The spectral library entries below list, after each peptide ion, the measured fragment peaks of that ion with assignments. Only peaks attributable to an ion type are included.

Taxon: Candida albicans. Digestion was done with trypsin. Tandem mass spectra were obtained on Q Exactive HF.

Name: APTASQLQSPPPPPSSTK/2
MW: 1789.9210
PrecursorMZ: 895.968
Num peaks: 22
129.102 133 y1-H2O+
216.098 57 internal-SQ
270.145 71 b3+
335.192 68 y3+
485.235 82 internal-PTASQ
519.275 71 y5+
538.263 77 b6-H2O+
598.321 77 y6-H2O+
616.329 261 y6+
669.357 112 b7+
713.381 451 y7+
797.412 131 b8+
810.433 492 y8+
866.433 132 b9-H2O+
867.419 86 b9-NH3+
884.445 154 b9+
887.457 108 p-NH3++
907.486 999 y9+
994.517 288 y10+
1105.555 86 y11-NH3+
1122.573 110 y11+
1235.660 224 y12+
P(correct): 0.99

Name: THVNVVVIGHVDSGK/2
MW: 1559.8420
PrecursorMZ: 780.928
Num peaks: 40
129.102 33 y1-H2O+
167.093 63 internal-GH-CO
195.088 222 internal-GH
211.119 49 a2+
214.119 31 internal-VN
237.135 27 internal-HV
239.114 999 b2+
291.166 121 y3+
294.156 27 internal-GHV
313.187 53 internal-VNV
320.172 38 b3-H2O+
338.182 527 b3+
406.193 111 y4+
412.257 26 internal-VNVV
424.231 29 a4+
452.226 167 b4+
505.260 83 y5+
523.299 95 a5+
533.284 31 b5-H2O+
551.294 318 b5+
642.319 115 y6+
650.363 170 b6+
661.876 30 y13++
662.374 32 y13++ 13C
681.332 27 y7-H2O+
699.342 341 y7+
730.405 92 y14++
749.429 132 b7+
771.922 86 p-H2O++
812.426 271 y8+
862.512 72 b8+
911.494 284 y9+
1010.562 441 y10+
1109.628 129 y11+
1155.668 24 b11+
1205.661 28 y12-H2O+
1206.661 35 y12-H2O+ 13C
1223.674 446 y12+
1304.743 32 y13-H2O+
1322.744 429 y13+
P(correct): 0.99